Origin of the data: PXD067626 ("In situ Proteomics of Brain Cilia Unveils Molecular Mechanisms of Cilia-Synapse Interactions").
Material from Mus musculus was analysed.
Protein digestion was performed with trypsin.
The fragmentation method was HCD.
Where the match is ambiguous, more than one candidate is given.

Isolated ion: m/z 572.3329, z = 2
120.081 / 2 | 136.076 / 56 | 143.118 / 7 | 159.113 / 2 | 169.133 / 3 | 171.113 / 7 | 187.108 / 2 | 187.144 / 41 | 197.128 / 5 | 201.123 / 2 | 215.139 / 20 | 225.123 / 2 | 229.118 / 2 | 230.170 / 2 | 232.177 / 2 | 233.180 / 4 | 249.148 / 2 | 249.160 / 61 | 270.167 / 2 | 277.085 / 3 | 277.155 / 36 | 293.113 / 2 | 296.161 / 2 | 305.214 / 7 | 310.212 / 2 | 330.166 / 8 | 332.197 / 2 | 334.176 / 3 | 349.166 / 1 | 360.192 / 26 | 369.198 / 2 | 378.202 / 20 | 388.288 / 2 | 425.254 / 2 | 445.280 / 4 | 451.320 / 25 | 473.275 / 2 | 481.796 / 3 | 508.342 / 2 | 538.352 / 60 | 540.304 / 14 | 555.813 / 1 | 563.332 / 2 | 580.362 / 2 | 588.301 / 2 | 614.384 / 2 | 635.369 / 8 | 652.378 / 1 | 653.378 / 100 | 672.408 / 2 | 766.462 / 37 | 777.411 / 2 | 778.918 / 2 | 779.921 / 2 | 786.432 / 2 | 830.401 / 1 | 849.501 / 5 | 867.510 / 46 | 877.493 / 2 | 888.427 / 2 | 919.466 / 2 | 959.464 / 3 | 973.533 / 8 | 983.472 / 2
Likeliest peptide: YLTLDSK[TMTpro]
Confidence in the match: 0.98
Elemental formula: C46[13C]7H87N9[15N]2O16
Theoretical neutral mass: 1142.6508 Da
Precursor error: +0.4 ppm
Bonds covered: 5 of 6
Protein's organism: Mus musculus
Residues the ladder does not order: Y1-L2
Fragment ions:
  653.378 y3
  249.160 a2
  538.352 y2
  136.076 imm. Y
  867.510 y5
  187.144 int LT-CO
  766.462 y4
  277.155 b2
  360.192 b3-H2O
  451.320 y1
  215.139 int LT
  378.202 b3
  635.369 y3-H2O
  330.166 int TLD
  305.214 cleaved tag
  849.501 y5-H2O
  197.128 int LT-H2O
  481.796 y6-H2O^2
  563.332 precursor-H2O^2
  588.301 b5-H2O
  473.275 b4-H2O
  425.254 y5-H2O^2
  201.123 int LD-CO
  229.118 int LD